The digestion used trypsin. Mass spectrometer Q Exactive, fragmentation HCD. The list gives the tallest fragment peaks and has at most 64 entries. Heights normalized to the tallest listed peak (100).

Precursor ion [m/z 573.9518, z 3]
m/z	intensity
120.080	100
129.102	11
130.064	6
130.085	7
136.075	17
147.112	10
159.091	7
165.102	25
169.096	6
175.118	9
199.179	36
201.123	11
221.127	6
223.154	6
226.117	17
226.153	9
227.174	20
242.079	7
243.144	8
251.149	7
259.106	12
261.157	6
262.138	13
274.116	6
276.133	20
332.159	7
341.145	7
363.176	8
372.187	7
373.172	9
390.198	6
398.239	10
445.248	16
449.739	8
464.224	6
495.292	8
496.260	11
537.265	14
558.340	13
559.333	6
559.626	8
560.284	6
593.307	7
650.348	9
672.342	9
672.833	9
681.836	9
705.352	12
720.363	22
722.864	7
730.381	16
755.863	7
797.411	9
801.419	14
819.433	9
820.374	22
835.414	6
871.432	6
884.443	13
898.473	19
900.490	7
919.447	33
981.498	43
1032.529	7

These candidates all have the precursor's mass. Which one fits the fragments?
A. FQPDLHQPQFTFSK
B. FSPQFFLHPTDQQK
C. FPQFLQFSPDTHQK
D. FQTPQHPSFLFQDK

Chosen: D (FQTPQHPSFLFQDK). Matched ions (b and y): 4 for A, 2 for B, 2 for C and 11 for D.

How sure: very high
Interpreted peaks:
| m/z | ion |
|---|---|
| 120.080 | imm F |
| 129.102 | y1-H2O |
| 130.085 | y1-NH3 |
| 147.112 | y1 |
| 259.106 | b2-NH3 |
| 262.138 | y2 |
| 276.133 | b2 |
| 332.159 | internal PSF |
| 363.176 | internal PQH |
| 372.187 | y3-H2O |
| 373.172 | y3-NH3 |
| 390.198 | y3 |
| 464.224 | internal TPQH |
| 537.265 | y4 |
| 650.348 | y5 |
| 672.342 | y11^2+ |
| 720.363 | internal PSFLFQ |
| 722.864 | y12^2+ |
| 797.411 | y6 |
| 884.443 | y7 |
| 981.498 | y8 |